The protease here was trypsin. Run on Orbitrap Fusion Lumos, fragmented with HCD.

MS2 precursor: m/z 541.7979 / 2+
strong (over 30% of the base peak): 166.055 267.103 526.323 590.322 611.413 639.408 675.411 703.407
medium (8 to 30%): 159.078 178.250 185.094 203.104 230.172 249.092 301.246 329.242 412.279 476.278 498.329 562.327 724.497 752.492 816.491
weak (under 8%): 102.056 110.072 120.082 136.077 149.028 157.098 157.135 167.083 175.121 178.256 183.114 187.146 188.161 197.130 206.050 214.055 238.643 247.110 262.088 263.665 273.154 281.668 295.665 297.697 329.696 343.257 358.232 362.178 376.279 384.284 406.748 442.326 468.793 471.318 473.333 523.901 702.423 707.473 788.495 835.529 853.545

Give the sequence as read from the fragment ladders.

For precursor m/z 541.7979 and charge 2+: neutral mass 1081.581 Da.

From a start of one proton (1.007), the b ions read from the N-terminal end:
b1 329.242: +328.235 = V with the terminal +229.16
b2 476.278: +147.036 = M(+15.99)
b3 590.322: +114.044 = N
b4 703.407: +113.085 = L/I
b5 816.491: +113.084 = L/I
From the last b ion to the whole peptide (MH+ - H2O): 248.09 = a gap that could be M(+15.99) + T

The steps fix [+229.1629]-VM[+15.9949]NLL(248.09 Da), where a mass stands for residues that they leave open. L stands for leucine or isoleucine, which have the same mass.

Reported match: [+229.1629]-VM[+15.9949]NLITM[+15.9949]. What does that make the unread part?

TM[+15.9949] weighs 248.083, for the gap of 248.09.
Total: 1081.571 Da calculated, 1081.581 Da from the precursor.

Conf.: very strong
Fragment annotation: {"102.056": "y1-CH4SO", "166.055": "y1", "203.104": "y2-CH4SO", "230.172": "intact tag", "249.092": "y2-H2O", "262.088": "internal-M[+15.9949]N", "267.103": "y2", "301.246": "a1", "329.242": "b1", "362.178": "y3-H2O", "412.279": "b2-CH4SO", "476.278": "b2", "526.323": "b3-CH4SO", "562.327": "a3", "590.322": "b3", "639.408": "b4-CH4SO", "675.411": "a4", "703.407": "b4", "752.492": "b5-CH4SO", "788.495": "a5", "816.491": "b5", "853.545": "b6-CH4SO"}